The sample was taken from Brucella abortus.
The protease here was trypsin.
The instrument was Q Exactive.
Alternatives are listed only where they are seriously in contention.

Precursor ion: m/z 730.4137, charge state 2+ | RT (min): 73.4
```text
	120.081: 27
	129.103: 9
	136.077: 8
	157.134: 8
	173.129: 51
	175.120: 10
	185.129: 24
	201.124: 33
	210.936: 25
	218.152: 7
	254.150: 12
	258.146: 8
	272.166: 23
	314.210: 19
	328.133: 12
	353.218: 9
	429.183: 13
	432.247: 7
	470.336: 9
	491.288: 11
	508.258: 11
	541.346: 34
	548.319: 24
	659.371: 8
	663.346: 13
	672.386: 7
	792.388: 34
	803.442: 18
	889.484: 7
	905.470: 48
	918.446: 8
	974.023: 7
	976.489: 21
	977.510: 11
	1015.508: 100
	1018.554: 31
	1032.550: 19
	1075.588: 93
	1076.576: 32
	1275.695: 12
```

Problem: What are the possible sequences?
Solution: LASIGLLEDYLPR
Estimated confidence: 99%
Alternatives: none in contention

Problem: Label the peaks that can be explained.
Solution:
m/z 1075.588: b10
m/z 905.470: y7
m/z 792.388: y6
m/z 1018.554: y8
m/z 548.319: y4
m/z 185.129: b2
m/z 663.346: y5
m/z 1275.695: y11
m/z 254.150: b3-H2O
m/z 175.120: y1
m/z 258.146: int(SIG)
m/z 157.134: a2
m/z 136.077: immonium Y

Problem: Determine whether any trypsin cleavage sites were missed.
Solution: None.

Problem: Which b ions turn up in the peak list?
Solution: b2 and b10.

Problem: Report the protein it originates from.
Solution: Conserved hypothetical membrane protein (BruAb1_1047, Q57D88), residues 276 to 288.